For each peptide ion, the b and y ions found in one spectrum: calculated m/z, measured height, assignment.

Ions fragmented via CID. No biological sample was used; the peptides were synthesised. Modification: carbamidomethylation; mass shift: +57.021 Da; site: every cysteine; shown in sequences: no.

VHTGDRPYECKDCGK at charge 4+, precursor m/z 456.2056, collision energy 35
{237.135, 19%} "b2",
{333.670, 1%} "b6++",
{338.182, 2%} "b3",
{364.165, 9%} "y3",
{384.162, 41%} "y6++",
{438.197, 5%} "y10+++",
{479.192, 9%} "y4",
{486.886, 3%} "b12+++",
{495.547, 7%} "y12+++",
{510.231, 2%} "b5",
{528.249, 12%} "b9++",
{529.229, 100%} "y13+++",
{559.237, 5%} "b14+++",
{574.916, 16%} "y14+++",
{578.742, 5%} "y9++",
{607.287, 2%} "y5",
{608.264, 3%} "b10++",
{729.825, 2%} "b12++",
{742.816, 2%} "y12++"

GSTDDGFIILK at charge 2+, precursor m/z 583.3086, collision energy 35
{246.108, 2%} "b3",
{260.197, 40%} "y2",
{361.135, 11%} "b4",
{373.281, 51%} "y3",
{460.758, 2%} "y8++",
{476.162, 22%} "b5",
{486.365, 36%} "y4",
{511.282, 100%} "y9++",
{533.184, 7%} "b6",
{554.798, 27%} "y10++",
{633.433, 13%} "y5",
{680.252, 20%} "b7",
{690.455, 58%} "y6",
{793.336, 27%} "b8",
{805.482, 38%} "y7",
{906.420, 42%} "b9",
{920.509, 47%} "y8",
{1019.504, 44%} "b10",
{1021.556, 27%} "y9"

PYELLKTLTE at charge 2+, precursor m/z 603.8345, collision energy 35
{249.108, 26%} "y2",
{261.123, 42%} "b2",
{352.713, 3%} "y6++",
{362.192, 4%} "y3",
{390.166, 51%} "b3",
{409.255, 3%} "y7++",
{463.240, 17%} "y4",
{473.776, 10%} "y8++",
{479.784, 7%} "b8++",
{503.250, 62%} "b4",
{530.308, 29%} "b9++",
{591.335, 62%} "y5",
{616.334, 62%} "b5",
{704.419, 84%} "y6",
{744.429, 17%} "b6",
{817.503, 62%} "y7",
{845.477, 14%} "b7",
{946.546, 100%} "y8",
{958.561, 48%} "b8",
{1059.609, 32%} "b9",
{1109.609, 13%} "y9"